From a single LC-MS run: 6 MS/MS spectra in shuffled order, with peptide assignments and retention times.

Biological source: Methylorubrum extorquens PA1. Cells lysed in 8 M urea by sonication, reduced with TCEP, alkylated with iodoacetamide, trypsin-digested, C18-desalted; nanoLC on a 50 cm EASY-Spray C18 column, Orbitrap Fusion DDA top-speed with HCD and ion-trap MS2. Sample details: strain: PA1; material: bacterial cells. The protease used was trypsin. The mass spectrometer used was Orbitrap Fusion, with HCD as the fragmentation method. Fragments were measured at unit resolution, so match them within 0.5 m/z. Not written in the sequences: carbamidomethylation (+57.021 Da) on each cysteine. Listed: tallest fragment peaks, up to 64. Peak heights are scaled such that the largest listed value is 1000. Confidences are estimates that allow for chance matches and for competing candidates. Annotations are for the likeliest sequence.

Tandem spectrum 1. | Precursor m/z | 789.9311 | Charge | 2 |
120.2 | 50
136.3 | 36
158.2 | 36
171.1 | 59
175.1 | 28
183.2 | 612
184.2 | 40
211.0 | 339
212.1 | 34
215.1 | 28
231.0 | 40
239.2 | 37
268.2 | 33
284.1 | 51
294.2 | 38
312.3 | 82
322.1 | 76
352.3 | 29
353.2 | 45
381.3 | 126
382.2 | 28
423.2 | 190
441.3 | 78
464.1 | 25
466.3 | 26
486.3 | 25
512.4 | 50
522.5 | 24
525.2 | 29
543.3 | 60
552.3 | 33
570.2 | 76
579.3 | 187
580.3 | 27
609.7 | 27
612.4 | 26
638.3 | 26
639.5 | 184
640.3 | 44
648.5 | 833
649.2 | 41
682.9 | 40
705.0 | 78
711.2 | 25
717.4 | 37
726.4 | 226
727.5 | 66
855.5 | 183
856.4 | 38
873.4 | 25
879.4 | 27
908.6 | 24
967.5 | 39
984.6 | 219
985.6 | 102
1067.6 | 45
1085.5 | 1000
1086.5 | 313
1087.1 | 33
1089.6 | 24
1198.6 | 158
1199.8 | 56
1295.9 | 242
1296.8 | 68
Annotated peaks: imm F 120.2, y(1)-NH3 158.2, b(2) 171.1, y(1) 175.1, b(3) 284.1, y(2) 322.1, b(4) 381.3, b(4) isotope 382.2, y(3) 423.2, a(5) 466.3, y(4) 522.5, y(9)++ 543.3, y(5) 579.3, y(5) isotope 580.3, y(11)-H2O++ 639.5, y(11)++ 648.5, y(12)++ 705.0, y(6) 726.4, y(6) isotope 727.5, y(7) 855.5, y(7) isotope 856.4, y(8)-NH3 967.5, y(8) 984.6, y(8) isotope 985.6, y(9)-H2O 1067.6, y(9) 1085.5, y(9) isotope 1086.5, y(10) 1198.6, y(10) isotope 1199.8, y(11) 1295.9, y(11) isotope 1296.8
Proposed sequence: LGLPITEEFGVTFR
Match probability: 0.99
RT: 93.0 min

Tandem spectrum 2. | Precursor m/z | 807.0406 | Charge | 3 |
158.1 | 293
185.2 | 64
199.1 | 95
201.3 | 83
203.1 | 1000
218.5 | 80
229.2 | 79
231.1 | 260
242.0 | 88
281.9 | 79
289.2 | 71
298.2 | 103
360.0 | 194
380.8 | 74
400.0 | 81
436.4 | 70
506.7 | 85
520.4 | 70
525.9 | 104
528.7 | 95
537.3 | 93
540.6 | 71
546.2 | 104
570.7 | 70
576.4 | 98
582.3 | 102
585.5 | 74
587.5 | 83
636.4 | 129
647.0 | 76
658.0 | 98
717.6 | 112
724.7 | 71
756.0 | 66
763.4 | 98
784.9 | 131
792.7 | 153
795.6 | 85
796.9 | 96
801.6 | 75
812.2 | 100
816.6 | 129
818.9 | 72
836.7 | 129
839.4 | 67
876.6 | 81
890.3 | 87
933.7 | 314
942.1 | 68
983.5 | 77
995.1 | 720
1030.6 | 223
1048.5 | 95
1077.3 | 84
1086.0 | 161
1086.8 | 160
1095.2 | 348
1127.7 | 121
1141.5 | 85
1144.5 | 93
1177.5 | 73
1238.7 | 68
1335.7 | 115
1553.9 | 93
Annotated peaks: y(2)-NH3 201.3, a(2) 203.1, b(2) 231.1, y(3) 289.2, b(3) 360.0, y(4) 436.4, y(5)-NH3 520.4, y(5) 537.3, y(11)++ 582.3, y(6) 636.4, b(14)++ 792.7, y(15)++ 816.6, y(8) 836.7, y(16)++ 890.3, y(9) 933.7, b(17)++ 942.1, b(18)-H2O++ 983.5, y(18)++ 995.1, y(19)++ or y(10)-H2O 1030.6, y(10) 1048.5, y(20)++ 1095.2, y(21)++ 1144.5, b(11)-H2O 1238.7
Proposed sequence: MVEAPIFHCNGDDPEAVTFAAK
Match probability: 0.99
RT: 67.0 min

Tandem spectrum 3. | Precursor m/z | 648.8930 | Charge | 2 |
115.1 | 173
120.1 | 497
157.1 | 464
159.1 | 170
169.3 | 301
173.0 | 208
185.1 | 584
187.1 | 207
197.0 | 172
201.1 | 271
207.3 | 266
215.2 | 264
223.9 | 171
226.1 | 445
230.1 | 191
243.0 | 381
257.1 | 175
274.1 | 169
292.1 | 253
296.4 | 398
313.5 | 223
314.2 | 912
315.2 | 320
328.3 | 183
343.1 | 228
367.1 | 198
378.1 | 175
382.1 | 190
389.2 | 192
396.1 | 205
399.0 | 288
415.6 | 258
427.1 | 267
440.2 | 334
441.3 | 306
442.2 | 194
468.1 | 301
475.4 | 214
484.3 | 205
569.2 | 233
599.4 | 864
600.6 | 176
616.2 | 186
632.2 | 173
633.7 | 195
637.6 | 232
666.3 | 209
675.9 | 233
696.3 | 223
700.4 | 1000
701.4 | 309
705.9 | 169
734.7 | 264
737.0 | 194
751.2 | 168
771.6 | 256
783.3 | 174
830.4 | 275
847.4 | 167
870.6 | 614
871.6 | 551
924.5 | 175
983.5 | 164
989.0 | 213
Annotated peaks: a(2) 157.1, b(2) 185.1, b(3) 314.2, b(5) 484.3, y(5) 599.4, y(6) 700.4, y(6) isotope 701.4, y(8) 870.6, y(9) 983.5
Proposed sequence: LAELGITPKLEL
Match probability: 0.99
RT: 80.1 min

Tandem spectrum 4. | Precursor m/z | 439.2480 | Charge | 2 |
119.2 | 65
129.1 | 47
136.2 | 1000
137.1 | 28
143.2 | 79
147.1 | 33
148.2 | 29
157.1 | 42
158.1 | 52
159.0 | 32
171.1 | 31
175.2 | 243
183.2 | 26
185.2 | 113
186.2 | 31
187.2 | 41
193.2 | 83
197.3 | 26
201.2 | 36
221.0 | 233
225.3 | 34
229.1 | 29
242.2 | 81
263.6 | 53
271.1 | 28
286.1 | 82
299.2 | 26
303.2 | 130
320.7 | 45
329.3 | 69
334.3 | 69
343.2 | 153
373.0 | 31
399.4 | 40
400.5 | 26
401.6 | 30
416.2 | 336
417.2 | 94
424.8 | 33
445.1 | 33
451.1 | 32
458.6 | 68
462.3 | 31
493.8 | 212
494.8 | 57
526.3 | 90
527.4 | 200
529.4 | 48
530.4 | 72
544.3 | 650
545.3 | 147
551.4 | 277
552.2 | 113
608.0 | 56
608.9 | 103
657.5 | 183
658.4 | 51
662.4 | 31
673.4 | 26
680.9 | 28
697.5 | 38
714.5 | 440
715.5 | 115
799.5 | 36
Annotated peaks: y(1)-H2O 157.1, y(1)-NH3 158.1, y(1) 175.2, a(2) 193.2, b(2) 221.0, y(2)-NH3 286.1, y(2) 303.2, b(3) 334.3, y(3) 416.2, y(3) isotope 417.2, b(4)-NH3 445.1, b(4) 462.3, y(4)-NH3 527.4, y(4) 544.3, y(4) isotope 545.3, y(5) 657.5, y(5) isotope 658.4, y(6) 714.5, y(6) isotope 715.5
Proposed sequence: YGIQIQR
Match probability: 0.99
RT: 35.5 min

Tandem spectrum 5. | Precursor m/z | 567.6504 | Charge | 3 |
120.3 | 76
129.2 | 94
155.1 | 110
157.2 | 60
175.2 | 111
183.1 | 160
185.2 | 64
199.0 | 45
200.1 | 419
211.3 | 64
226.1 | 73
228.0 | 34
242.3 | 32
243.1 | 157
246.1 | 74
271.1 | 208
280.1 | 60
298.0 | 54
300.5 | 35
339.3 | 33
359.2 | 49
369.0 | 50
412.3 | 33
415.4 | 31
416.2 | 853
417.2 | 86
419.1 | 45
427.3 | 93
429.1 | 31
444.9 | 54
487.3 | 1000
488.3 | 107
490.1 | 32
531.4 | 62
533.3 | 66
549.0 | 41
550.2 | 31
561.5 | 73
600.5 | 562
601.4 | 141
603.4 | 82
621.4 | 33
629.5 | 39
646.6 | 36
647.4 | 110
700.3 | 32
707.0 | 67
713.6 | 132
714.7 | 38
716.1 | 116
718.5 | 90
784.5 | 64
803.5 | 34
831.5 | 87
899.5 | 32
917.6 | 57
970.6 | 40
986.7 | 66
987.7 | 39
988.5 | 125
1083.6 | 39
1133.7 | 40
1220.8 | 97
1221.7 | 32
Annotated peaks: imm F 120.3, b(2) 129.2, y(1)-H2O 157.2, y(1) 175.2, b(3)-NH3 183.1, b(3) 200.1, a(4) 243.1, y(2) 246.1, b(4) 271.1, y(3) 359.2, y(4) 416.2, y(4) isotope 417.2, y(5) 487.3, y(5) isotope 488.3, y(6) 600.5, y(6) isotope 601.4, y(7) 713.6, y(7) isotope 714.7, y(14)++ 716.1, b(10) 917.6, b(11)-H2O 970.6, y(10) 986.7, y(10) isotope 987.7, b(11) 988.5, b(12)-H2O 1083.6, y(11) 1133.7, y(12) 1220.8, y(12) isotope 1221.7
Proposed sequence: GAAAPLSFSDALLAGLAR
Match probability: 0.99
RT: 98.7 min

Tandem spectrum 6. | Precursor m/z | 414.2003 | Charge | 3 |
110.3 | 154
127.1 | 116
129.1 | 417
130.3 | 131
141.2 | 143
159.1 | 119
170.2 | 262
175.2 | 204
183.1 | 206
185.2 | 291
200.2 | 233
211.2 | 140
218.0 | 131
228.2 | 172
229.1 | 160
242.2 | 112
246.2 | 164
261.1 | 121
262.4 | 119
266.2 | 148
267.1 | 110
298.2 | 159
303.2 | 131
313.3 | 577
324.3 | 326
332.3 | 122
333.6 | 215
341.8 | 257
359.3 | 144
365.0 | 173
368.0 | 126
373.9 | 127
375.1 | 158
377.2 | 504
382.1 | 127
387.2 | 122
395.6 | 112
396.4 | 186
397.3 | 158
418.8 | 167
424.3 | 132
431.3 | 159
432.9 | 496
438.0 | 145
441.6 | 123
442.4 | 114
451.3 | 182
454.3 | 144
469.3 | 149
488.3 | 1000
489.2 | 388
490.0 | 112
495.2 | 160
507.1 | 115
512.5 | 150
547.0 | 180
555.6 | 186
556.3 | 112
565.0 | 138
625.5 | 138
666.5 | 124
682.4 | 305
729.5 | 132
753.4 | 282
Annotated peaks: imm H 110.3, y(1) 175.2, a(2) 200.2, b(2)-NH3 211.2, b(2) 228.2, y(3) 303.2, y(7)++ 313.3, y(8)++ 341.8, y(9)++ or b(7)++ 377.2, y(5) 431.3, y(10)-H2O++ 432.9, y(6) or b(4) 488.3, y(7) 625.5, y(8) 682.4, y(9) or b(7) 753.4
Proposed sequence: INMEAGHGGAAGR
Match probability: 0.99
RT: 12.3 min